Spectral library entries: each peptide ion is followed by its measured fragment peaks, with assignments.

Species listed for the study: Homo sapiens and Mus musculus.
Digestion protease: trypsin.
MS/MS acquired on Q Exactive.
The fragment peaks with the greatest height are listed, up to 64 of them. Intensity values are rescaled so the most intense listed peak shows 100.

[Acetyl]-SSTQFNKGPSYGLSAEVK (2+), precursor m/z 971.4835
136.0751; 10 [immonium Y]
147.1126; 48 [y1]
175.1182; 12
199.0707; 8 [b2-H2O]
201.0864; 9 [internal AE]
226.1185; 11
228.1697; 9 [y2-H2O]
230.1127; 19 [internal TQ]
246.1810; 58 [y2]
272.1222; 8
282.1082; 26
288.1180; 14 [internal SAE]
300.1185; 48 [b3-H2O]
317.1443; 17 [internal STQ]
318.1285; 26 [b3]
357.2132; 14 [y3-H2O]
375.2259; 15 [y3]
390.2142; 9 [internal FNK]
410.1642; 17
428.1768; 39 [b4-H2O]
446.1871; 44 [b4]
446.2589; 18 [y4]
533.2942; 32 [y5]
593.2563; 31 [b5]
605.3054; 9
618.3328; 8 [y12++]
618.8308; 9 [y12++ M+1]
648.7943; 11 [b12++]
675.3486; 9 [y13++]
703.3964; 32 [y7]
748.8782; 10 [y14++]
749.3768; 12 [y14++ M+1]
776.3989; 24
785.3591; 11
805.3907; 9
807.8818; 8
813.4238; 9
815.4638; 10
817.4086; 8
863.9413; 10
866.4626; 15 [y8]
874.4105; 9 [b8-H2O]
875.4044; 9
892.4238; 21 [b8]
893.4139; 9
906.9569; 8 [y17++]
907.4516; 12 [y17++ M+1]
953.9620; 8
954.4574; 12
962.4750; 26 [precursor-H2O++]
962.9704; 52 [precursor-NH3++]
1050.5459; 37 [y10]
1076.5181; 12
1104.5341; 8
1107.5690; 100 [y11]
1177.0785; 11
1235.6708; 26 [y12]
1292.5906; 19
1349.7068; 21 [y13]
1350.6971; 26
1496.7699; 21 [y14]
1497.7755; 27 [y14 M+1]
1547.7262; 9
1696.7863; 12 [b16]
Probability: 99%